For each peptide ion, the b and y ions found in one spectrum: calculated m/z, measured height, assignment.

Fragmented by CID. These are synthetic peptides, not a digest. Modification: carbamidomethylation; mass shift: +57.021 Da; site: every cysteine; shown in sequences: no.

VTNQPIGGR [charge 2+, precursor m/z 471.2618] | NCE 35
	175.12|1 <y1>
	201.12|11 <b2>
	232.14|2 <y2>
	250.15|1 <y5^2>
	289.16|14 <y3>
	314.18|1 <y6^2>
	315.17|3 <b3>
	371.20|30 <y7^2>
	402.25|3 <y4>
	421.73|16 <y8^2>
	443.22|40 <b4>
	499.30|100 <y5>
	540.28|1 <b5>
	627.36|15 <y6>
	653.36|7 <b6>
	710.38|1 <b7>
	741.40|31 <y7>
	767.40|1 <b8>
	842.45|3 <y8>

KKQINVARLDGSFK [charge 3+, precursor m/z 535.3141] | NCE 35
	191.11|1 <y3^2>
	193.13|1 <b3^2>
	257.20|4 <b2>
	277.13|1 <y5^2>
	294.18|3 <y2>
	356.23|1 <b6^2>
	381.21|2 <y3>
	385.26|3 <b3>
	411.73|2 <y7^2>
	438.23|24 <y4>
	447.25|3 <y8^2>
	469.80|3 <b8^2>
	496.78|3 <y9^2>
	498.34|4 <b4>
	553.26|2 <y5>
	553.80|6 <y10^2>
	583.85|22 <b10^2>
	610.34|31 <y11^2>
	612.36|4 <b11^2>
	612.38|4 <b5>
	655.88|9 <b12^2>
	666.35|19 <y6>
	674.37|68 <y12^2>
	711.45|6 <b6>
	729.41|66 <b13^2>
	738.42|100 <y13^2>
	782.49|2 <b7>
	822.45|1 <y7>
	893.48|3 <y8>
	938.59|1 <b8>
	992.55|1 <y9>
	1051.67|1 <b9>
	1106.60|2 <y10>
	1166.70|1 <b10>
	1219.68|2 <y11>
	1223.72|1 <b11>
	1310.75|1 <b12>
	1347.74|1 <y12>

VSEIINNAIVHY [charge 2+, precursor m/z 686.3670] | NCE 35
	316.15|16 <b3>
	319.14|25 <y2>
	418.21|23 <y3>
	429.23|34 <b4>
	472.25|3 <y8^2>
	528.80|3 <y9^2>
	531.29|66 <y4>
	542.32|24 <b5>
	593.32|21 <y10^2>
	595.83|47 <b11^2>
	602.33|21 <y5>
	636.83|16 <y11^2>
	656.36|11 <b6>
	716.37|28 <y6>
	770.40|6 <b7>
	830.42|100 <y7>
	841.44|22 <b8>
	943.50|86 <y8>
	954.53|12 <b9>
	1053.59|11 <b10>
	1056.58|23 <y9>
	1185.63|8 <y10>
	1190.65|3 <b11>
	1272.66|2 <y11>

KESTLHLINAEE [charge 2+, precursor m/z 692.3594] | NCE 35
	258.14|2 <b2>
	277.10|4 <y2>
	345.18|1 <b3>
	348.14|3 <y3>
	348.69|1 <b6^2>
	405.23|2 <b7^2>
	413.21|1 <y7^2>
	446.22|2 <b4>
	462.18|12 <y4>
	469.75|1 <y8^2>
	518.79|9 <b9^2>
	520.27|1 <y9^2>
	554.31|26 <b10^2>
	559.31|10 <b5>
	575.27|10 <y5>
	618.83|100 <b11^2>
	628.31|2 <y11^2>
	696.37|2 <b6>
	809.45|29 <b7>
	825.41|21 <y7>
	922.54|50 <b8>
	938.49|4 <y8>
	1036.58|11 <b9>
	1039.54|2 <y9>
	1107.62|14 <b10>
	1126.57|6 <y10>
	1236.66|3 <b11>
	1255.62|7 <y11>

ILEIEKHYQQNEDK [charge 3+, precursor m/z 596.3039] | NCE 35
	196.09|1 <y3^2>
	227.18|7 <b2>
	253.12|1 <y4^2>
	262.14|4 <y2>
	317.15|1 <y5^2>
	356.22|3 <b3>
	363.72|1 <b6^2>
	381.17|1 <y6^2>
	391.18|1 <y3>
	432.25|1 <b7^2>
	462.71|2 <y7^2>
	469.30|1 <b4>
	505.23|1 <y4>
	513.78|1 <b8^2>
	531.24|6 <y8^2>
	595.28|1 <y9^2>
	633.28|2 <y5>
	641.84|1 <b10^2>
	659.80|8 <y10^2>
	698.86|2 <b11^2>
	716.35|23 <y11^2>
	726.44|1 <b6>
	761.34|2 <y6>
	763.39|12 <b12^2>
	780.87|100 <y12^2>
	820.90|9 <b13^2>
	837.41|25 <y13^2>
	863.50|1 <b7>
	924.41|2 <y7>
	1026.56|1 <b8>
	1061.46|3 <y8>
	1154.62|1 <b9>
	1189.56|1 <y9>
	1282.68|1 <b10>
	1318.60|1 <y10>
	1396.72|1 <b11>

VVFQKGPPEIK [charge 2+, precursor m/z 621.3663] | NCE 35
	199.14|6 <b2>
	260.20|21 <y2>
	292.18|1 <y5^2>
	330.20|2 <b6^2>
	346.21|5 <b3>
	384.73|3 <y7^2>
	389.24|2 <y3>
	427.25|1 <b8^2>
	448.76|2 <y8^2>
	474.27|13 <b4>
	486.29|5 <y4>
	491.77|2 <b9^2>
	522.30|100 <y9^2>
	548.31|3 <b10^2>
	571.83|23 <y10^2>
	583.34|33 <y5>
	602.37|16 <b5>
	640.37|88 <y6>
	659.39|18 <b6>
	756.44|2 <b7>
	768.46|35 <y7>
	853.49|1 <b8>
	896.52|13 <y8>
	982.54|35 <b9>
	1043.59|28 <y9>
	1095.62|15 <b10>
	1142.66|1 <y10>

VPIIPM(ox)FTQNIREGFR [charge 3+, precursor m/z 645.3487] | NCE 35
	197.13|1 <b2>
	310.21|4 <b3>
	332.68|1 <y5^2>
	379.21|1 <y3>
	389.22|1 <y6^2>
	423.30|8 <b4>
	446.24|1 <y7^2>
	508.25|1 <y4>
	510.27|1 <y8^2>
	520.35|1 <b5>
	560.80|1 <y9^2>
	634.33|1 <y10^2>
	664.35|1 <y5>
	667.38|1 <b6>
	707.85|1 <y11^2>
	756.37|100 <y12^2>
	777.44|1 <y6>
	778.42|1 <b13^2>
	806.93|1 <b14^2>
	812.92|20 <y13^2>
	869.46|27 <y14^2>
	880.46|1 <b15^2>
	915.50|1 <b8>
	917.99|7 <y15^2>
	1019.54|1 <y8>
	1120.59|1 <y9>
	1157.60|1 <b10>
	1270.69|1 <b11>

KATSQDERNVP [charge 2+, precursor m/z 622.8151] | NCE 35
	200.14|1 <b2>
	215.14|1 <y2>
	301.19|1 <b3>
	316.16|1 <b6^2>
	329.18|1 <y3>
	365.18|1 <y6^2>
	380.68|1 <b7^2>
	388.22|1 <b4>
	429.21|1 <y7^2>
	458.73|1 <b8^2>
	472.73|1 <y8^2>
	485.28|3 <y4>
	515.75|10 <b9^2>
	516.28|10 <b5>
	523.25|1 <y9^2>
	565.28|100 <b10^2>
	614.33|23 <y5>
	631.30|8 <b6>
	729.35|3 <y6>
	760.35|1 <b7>
	857.41|2 <y7>
	916.45|1 <b8>
	944.44|3 <y8>
	1030.49|1 <b9>
	1045.49|6 <y9>
	1116.53|6 <y10>
	1129.56|2 <b10>

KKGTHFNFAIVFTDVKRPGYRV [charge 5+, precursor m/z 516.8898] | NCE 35
	139.09|1 <b4^3>
	208.14|1 <b4^2>
	219.13|3 <y3^2>
	257.20|1 <b2>
	274.19|1 <y2>
	276.67|3 <b5^2>
	292.51|3 <y7^3>
	296.17|2 <y5^2>
	314.22|1 <b3>
	325.53|34 <y8^3>
	344.52|2 <b9^3>
	350.20|5 <b6^2>
	374.22|3 <y6^2>
	382.21|6 <b10^3>
	397.56|17 <y10^3>
	407.22|4 <b7^2>
	415.24|3 <b11^3>
	415.27|3 <b4>
	437.25|2 <y3>
	438.26|14 <y7^2>
	464.26|5 <b12^3>
	479.61|11 <y12^3>
	480.76|16 <b8^2>
	487.80|27 <y8^2>
	494.27|13 <y4>
	516.27|1 <b9^2>
	517.30|1 <y13^3>
	540.98|7 <y14^3>
	545.31|27 <y9^2>
	552.33|6 <b5>
	569.31|1 <b15^3>
	572.82|35 <b10^2>
	590.00|12 <y15^3>
	591.32|9 <y5>
	595.84|42 <y10^2>
	612.01|3 <b16^3>
	622.35|34 <b11^2>
	628.02|13 <y16^3>
	664.04|2 <b17^3>
	669.37|100 <y11^2>
	695.89|18 <b12^2>
	696.39|18 <b18^3>
	699.39|2 <b6>
	718.90|45 <y12^2>
	722.73|2 <y18^3>
	746.41|3 <b13^2>
	747.43|2 <y6>
	756.41|1 <y19^3>
	775.41|17 <y20^3>
	775.45|17 <y13^2>
	803.92|8 <b14^2>
	810.96|3 <y14^2>
	813.44|1 <b7>
	818.11|1 <y21^3>
	853.46|1 <b15^2>
	875.52|1 <y7>
	884.50|2 <y15^2>
	917.50|2 <b16^2>
	941.52|1 <y16^2>
	960.51|1 <b8>
	974.59|1 <y8>
	995.55|1 <b17^2>
	1031.54|1 <b9>
	1072.59|1 <b19^2>
	1089.62|1 <y9>
	1144.63|1 <b10>
	1162.62|1 <y20^2>
	1226.67|1 <y21^2>
	1243.69|1 <b11>
	1390.76|1 <b12>

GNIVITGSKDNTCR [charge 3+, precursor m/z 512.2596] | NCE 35
	172.07|13 <b2>
	175.12|1 <y1>
	275.62|1 <y4^2>
	285.16|25 <b3>
	333.14|1 <y5^2>
	335.15|1 <y2>
	384.22|22 <b4>
	397.18|4 <y6^2>
	436.20|4 <y3>
	440.70|5 <y7^2>
	469.21|39 <y8^2>
	493.27|10 <b10^2>
	497.31|17 <b5>
	519.74|43 <y9^2>
	550.24|5 <y4>
	550.29|5 <b11^2>
	576.28|86 <y10^2>
	598.36|10 <b6>
	600.81|2 <b12^2>
	625.81|100 <y11^2>
	655.38|3 <b7>
	665.27|6 <y5>
	682.35|52 <y12^2>
	739.38|1 <y13^2>
	742.41|1 <b8>
	793.36|1 <y6>
	870.50|1 <b9>
	880.39|1 <y7>
	937.42|1 <y8>
	985.53|1 <b10>
	1099.57|1 <b11>

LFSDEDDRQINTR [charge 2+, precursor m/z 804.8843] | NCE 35
	261.16|3 <b2>
	276.17|5 <y2>
	348.19|1 <b3>
	390.21|11 <y3>
	394.23|78 <y6^2>
	451.74|100 <y7^2>
	463.22|2 <b4>
	503.29|14 <y4>
	509.26|18 <y8^2>
	553.74|1 <b9^2>
	573.78|91 <y9^2>
	592.26|3 <b5>
	610.28|2 <b10^2>
	631.29|41 <y10^2>
	631.35|41 <y5>
	667.30|1 <b11^2>
	674.81|17 <y11^2>
	707.29|5 <b6>
	748.34|10 <y12^2>
	787.45|69 <y6>
	822.32|9 <b7>
	902.48|10 <y7>
	978.42|12 <b8>
	1017.51|1 <y8>
	1106.47|8 <b9>
	1146.55|1 <y9>
	1219.56|14 <b10>
	1261.58|1 <y10>
	1333.60|9 <b11>
	1348.61|1 <y11>
	1434.65|6 <b12>
	1495.68|1 <y12>

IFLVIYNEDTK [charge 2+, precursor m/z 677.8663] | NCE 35
	248.16|4 <y2>
	261.16|30 <b2>
	363.19|4 <y3>
	374.24|35 <b3>
	473.31|42 <b4>
	491.25|1 <y8^2>
	492.23|6 <y4>
	547.79|8 <y9^2>
	586.40|40 <b5>
	606.27|25 <y5>
	621.32|2 <y10^2>
	749.46|15 <b6>
	769.34|84 <y6>
	863.50|4 <b7>
	882.42|100 <y7>
	981.49|51 <y8>
	992.55|4 <b8>
	1094.57|53 <y9>
	1107.57|7 <b9>
	1208.62|5 <b10>
	1241.64|2 <y10>

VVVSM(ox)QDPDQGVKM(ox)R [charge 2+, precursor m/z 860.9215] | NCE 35
	298.21|1 <b3>
	322.15|1 <y2>
	385.24|1 <b4>
	425.22|1 <y7^2>
	450.25|4 <y3>
	473.74|1 <y8^2>
	531.26|1 <y9^2>
	532.28|4 <b5>
	549.32|1 <y4>
	595.29|1 <y10^2>
	606.34|4 <y5>
	660.34|4 <b6>
	668.80|1 <y11^2>
	700.35|1 <b13^2>
	712.32|10 <y12^2>
	734.40|37 <y6>
	761.85|10 <y13^2>
	775.37|56 <b7>
	811.39|3 <y14^2>
	872.42|1 <b8>
	946.48|100 <y8>
	987.45|22 <b9>
	1061.50|8 <y9>
	1115.50|2 <b10>
	1172.53|2 <b11>
	1189.56|4 <y10>
	1271.59|4 <b12>
	1336.60|1 <y11>
	1399.69|1 <b13>
	1423.63|2 <y12>
	1522.70|1 <y13>
	1546.72|1 <b14>